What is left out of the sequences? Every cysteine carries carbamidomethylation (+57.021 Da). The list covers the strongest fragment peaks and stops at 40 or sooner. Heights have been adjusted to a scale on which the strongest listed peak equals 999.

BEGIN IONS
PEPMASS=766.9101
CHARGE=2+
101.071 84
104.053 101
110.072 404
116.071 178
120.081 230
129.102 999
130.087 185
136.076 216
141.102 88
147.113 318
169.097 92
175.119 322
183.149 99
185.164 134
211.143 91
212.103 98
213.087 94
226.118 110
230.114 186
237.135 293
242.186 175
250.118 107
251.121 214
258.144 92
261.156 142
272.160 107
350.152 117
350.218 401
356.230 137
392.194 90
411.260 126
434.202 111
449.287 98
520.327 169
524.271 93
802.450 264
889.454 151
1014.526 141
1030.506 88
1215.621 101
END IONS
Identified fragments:
* 147.113 = y1
* 261.156 = y2
* 392.194 = y3
* 802.450 = y7
* 1014.526 = y9
* 242.186 = b2
* 356.230 = b3
* 129.102 = y1-18
* 130.087 = y1-17
* 411.260 = internal PTLV
* 524.271 = internal PDPTL
* 104.053 = imm M
* 136.076 = imm Y
Best hit: LKNYPDPTLVMNK [99%]
PTMs: none; Chemical formula: C69H113N17O20S; Precursor error: -0.8 ppm; Explained intensity: 41%; Backbone bonds with an ion: 7 of 12; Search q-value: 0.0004; Protein: Isoleucine--tRNA ligase, cytoplasmic (NCU03575, Q1K4T0); Organism: Neurospora crassa; Order not shown by the fragments: L1-K2, P5-D6, P7-V10

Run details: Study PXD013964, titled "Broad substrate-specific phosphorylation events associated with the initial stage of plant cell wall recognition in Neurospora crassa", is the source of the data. The biological material was derived from Neurospora crassa. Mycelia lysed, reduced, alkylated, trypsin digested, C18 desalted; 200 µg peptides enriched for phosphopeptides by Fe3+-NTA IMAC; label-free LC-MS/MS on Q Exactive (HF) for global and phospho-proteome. Experimental condition: strain: FGSC 2489; genotype: wild type; medium: Vogel's salts, pre-grown on 2% sucrose; treatment: glucomannodextrins; dose: 2 mM; time: 2 minute. Cleaved with trypsin.